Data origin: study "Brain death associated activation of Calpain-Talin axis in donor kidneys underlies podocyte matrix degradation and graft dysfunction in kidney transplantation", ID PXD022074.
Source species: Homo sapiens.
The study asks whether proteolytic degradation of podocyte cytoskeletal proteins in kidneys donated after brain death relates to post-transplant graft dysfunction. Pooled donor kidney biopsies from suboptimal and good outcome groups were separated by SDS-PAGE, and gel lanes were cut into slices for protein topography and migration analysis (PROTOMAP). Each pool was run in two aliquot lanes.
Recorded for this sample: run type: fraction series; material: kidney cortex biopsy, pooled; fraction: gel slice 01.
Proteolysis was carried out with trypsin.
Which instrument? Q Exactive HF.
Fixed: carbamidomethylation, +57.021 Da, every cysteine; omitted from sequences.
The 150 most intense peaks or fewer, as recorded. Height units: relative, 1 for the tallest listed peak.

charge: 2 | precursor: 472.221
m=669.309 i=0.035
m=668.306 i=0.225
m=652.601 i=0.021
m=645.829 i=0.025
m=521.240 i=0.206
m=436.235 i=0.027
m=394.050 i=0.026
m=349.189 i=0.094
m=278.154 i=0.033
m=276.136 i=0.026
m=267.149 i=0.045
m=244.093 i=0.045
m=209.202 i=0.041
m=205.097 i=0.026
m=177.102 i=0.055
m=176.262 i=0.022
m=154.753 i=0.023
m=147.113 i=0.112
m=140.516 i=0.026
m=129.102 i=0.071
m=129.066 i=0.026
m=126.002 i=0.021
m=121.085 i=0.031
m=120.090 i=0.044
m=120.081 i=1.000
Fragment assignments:
mz,ion
120.08,immonium F
121.09,immonium F 13C
129.07,b2
129.10,y1-H2O
147.11,y1
177.10,int. GF-CO
205.10,int. GF
244.09,int. GDA
276.14,b3
278.15,y2
349.19,y3
521.24,y5
668.31,y6
669.31,y6 13C
Assignment: AGFFGDAMK
Match confidence: high
Monoisotopic mass: 942.4269 Da; Intensity explained: 86%; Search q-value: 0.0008; From protein: Basement membrane-specific heparan sulfate proteoglycan core protein (HSPG2, P98160); Residues the ladder does not order: A1-G2, G5-D6